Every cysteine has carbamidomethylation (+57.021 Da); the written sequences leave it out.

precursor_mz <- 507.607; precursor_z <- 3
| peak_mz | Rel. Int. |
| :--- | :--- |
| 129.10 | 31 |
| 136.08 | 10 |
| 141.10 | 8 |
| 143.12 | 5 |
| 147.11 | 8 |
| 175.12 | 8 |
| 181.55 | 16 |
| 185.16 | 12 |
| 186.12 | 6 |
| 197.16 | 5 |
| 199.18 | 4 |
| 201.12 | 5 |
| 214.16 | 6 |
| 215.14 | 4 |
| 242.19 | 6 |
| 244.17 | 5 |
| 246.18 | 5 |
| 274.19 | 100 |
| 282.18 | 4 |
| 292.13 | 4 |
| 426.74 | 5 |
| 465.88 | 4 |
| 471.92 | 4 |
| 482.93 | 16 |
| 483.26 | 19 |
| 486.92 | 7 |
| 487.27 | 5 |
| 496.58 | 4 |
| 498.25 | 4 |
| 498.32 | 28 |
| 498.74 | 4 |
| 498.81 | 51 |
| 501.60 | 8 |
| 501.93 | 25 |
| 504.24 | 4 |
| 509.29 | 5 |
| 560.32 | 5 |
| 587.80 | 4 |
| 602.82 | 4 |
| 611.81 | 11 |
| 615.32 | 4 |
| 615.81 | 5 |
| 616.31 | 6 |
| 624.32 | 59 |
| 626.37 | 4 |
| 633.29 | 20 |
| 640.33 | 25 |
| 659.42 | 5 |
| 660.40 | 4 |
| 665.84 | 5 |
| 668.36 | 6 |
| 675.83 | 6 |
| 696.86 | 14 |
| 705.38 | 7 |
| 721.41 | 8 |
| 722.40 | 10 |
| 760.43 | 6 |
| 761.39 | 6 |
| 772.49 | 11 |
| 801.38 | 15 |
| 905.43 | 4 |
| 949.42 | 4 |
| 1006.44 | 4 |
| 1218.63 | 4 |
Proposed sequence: unidentified
Observed mass: 1519.799 Da

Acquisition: In terms of species, the sample is from Mus musculus. The sample: strain: immortalized bone-marrow-derived macrophages (iBMDM); material: cells; genotype: wild type; treatment: Pam3CSK4 priming then transfected Kdo2-lipid A (double stimulation); time: 6 h priming then 24 h transfection. The peptides result from digestion with trypsin. Setup: LTQ Orbitrap Elite, HCD.